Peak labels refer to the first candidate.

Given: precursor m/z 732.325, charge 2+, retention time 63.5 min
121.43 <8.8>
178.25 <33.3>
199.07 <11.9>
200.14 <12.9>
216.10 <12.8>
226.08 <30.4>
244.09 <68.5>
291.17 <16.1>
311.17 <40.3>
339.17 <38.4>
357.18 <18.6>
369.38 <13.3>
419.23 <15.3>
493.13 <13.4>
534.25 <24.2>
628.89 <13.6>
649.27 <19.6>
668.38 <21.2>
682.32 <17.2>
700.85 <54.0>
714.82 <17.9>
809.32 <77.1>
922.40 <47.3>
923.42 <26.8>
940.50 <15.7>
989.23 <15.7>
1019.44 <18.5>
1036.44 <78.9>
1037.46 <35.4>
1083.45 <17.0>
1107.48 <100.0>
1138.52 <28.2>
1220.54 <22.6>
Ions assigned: y3 291.17 | y4 419.23 | y5 534.25 | y7 809.32 | y8 922.40 | y9 1036.44 | y10 1107.48 | b2 244.09 | b3 357.18 | b2-H2O 226.08 | b3-H2O 339.17 | a2 216.10
Suggested sequence: ENIANLC(+57.02)DDQSGK [0.99]
Share of listed intensity explained: 54%; Bond coverage: 8 of 12; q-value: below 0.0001; Protein: T20D4.11-like domain-containing protein (CELE_T13F3.6, O18089); Position in protein: 138-150; Organism: Caenorhabditis elegans; Precursor neutral mass: 1462.635 Da; Stretches of unproven order: E1-N2, C7-D8, S11-K13

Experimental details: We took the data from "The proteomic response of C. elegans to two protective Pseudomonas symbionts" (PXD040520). The specimen is from Caenorhabditis elegans. Sample conditions: material: whole body; genotype: wild type; treatment: Pseudomonas lurida MYb11; time: 12 h post L4 (young adult); medium: peptone-free medium plates. Protease for the digest: trypsin. Instrument used: Orbitrap Fusion Lumos. Fragmentation used: HCD.